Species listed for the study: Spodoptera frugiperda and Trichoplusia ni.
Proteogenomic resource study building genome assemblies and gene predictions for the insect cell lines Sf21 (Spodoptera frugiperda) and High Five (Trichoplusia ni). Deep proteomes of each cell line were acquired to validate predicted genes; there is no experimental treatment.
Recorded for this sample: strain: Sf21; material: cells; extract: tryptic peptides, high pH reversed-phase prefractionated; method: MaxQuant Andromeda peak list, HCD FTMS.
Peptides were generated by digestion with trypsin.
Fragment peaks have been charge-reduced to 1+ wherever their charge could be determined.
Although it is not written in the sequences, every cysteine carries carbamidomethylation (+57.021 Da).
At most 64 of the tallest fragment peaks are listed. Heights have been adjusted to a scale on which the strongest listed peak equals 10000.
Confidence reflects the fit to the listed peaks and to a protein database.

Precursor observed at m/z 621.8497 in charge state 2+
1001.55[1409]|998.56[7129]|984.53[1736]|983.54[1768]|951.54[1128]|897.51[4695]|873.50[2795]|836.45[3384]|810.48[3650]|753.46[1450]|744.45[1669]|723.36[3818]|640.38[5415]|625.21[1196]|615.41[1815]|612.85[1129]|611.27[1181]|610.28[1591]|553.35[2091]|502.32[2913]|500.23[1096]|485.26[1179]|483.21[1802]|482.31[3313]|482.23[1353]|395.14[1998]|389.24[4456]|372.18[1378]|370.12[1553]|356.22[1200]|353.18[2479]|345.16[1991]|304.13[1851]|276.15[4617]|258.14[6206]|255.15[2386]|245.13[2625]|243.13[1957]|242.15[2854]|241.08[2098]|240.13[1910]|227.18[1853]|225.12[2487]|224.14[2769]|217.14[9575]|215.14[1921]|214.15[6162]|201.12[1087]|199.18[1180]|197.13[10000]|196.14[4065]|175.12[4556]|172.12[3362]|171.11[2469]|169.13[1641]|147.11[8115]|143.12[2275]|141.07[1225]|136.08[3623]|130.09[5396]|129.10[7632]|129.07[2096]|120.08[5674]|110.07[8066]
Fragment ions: {"y1-H2O": 129.10, "y1-NH3": 130.09, "y1": 147.11, "a2": 214.15, "b2-H2O": 224.14, "b2-NH3": 225.12, "b2": 242.15, "y2-H2O": 258.14, "y2": 276.15, "b3-NH3": 353.18, "internal ELL": 356.22, "internal EEL": 372.18, "y3": 389.24, "b4-NH3": 482.23, "internal EELL": 485.26, "internal LQEE": 500.23, "y4": 502.32, "b5-H2O": 610.28, "b5-NH3": 611.27, "precursor-H2O++": 612.85, "y5": 615.41, "b6-H2O": 723.36, "y6": 744.45, "b7-H2O": 836.45, "y7": 873.50, "y8-H2O": 983.54, "y8-NH3": 984.53, "y8": 1001.55}
Proposed peptide: QLQEELLLEK (99%)
Molecular formula: C55H95N13O19 | Error: -1.5 ppm | Share of listed intensity explained: 42% | Order taken from the database: Q1-L2